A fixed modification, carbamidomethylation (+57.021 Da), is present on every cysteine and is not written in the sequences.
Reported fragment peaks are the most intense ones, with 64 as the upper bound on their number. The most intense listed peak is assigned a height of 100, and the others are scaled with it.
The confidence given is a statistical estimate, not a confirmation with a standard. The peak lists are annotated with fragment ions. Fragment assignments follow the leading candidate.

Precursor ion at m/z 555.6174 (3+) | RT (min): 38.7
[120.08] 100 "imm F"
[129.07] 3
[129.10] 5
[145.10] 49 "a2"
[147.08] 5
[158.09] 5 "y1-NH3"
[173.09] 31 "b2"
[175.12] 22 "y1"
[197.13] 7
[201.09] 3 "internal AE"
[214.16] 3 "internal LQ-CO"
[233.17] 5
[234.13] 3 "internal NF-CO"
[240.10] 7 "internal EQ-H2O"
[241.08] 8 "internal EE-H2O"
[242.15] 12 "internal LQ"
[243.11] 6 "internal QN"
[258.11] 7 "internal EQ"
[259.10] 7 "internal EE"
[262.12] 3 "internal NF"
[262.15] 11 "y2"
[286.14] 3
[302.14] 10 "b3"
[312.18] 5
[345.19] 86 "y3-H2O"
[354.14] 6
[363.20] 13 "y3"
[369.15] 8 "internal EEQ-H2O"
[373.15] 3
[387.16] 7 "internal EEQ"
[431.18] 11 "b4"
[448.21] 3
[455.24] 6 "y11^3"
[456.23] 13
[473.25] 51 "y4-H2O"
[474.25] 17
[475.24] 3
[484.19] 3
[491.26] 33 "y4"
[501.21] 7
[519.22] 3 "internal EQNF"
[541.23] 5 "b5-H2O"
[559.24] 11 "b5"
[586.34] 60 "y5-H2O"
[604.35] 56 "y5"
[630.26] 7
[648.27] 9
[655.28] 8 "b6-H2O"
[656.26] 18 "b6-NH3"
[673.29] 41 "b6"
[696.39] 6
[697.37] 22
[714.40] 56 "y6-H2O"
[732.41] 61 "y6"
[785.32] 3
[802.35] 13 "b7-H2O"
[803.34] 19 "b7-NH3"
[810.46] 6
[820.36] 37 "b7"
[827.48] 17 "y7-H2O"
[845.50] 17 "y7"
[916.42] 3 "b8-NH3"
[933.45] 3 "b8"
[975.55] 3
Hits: {"TAEEQNFLQLQTSR": "99%"}
Monoisotopic mass: 1663.8166 Da; Matched intensity: 87%; Cleavages seen: 12 of 13; Organism: Homo sapiens; Observed mass: 1663.830 Da

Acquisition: Species of origin: Homo sapiens. Digested with trypsin. Frag. method: HCD.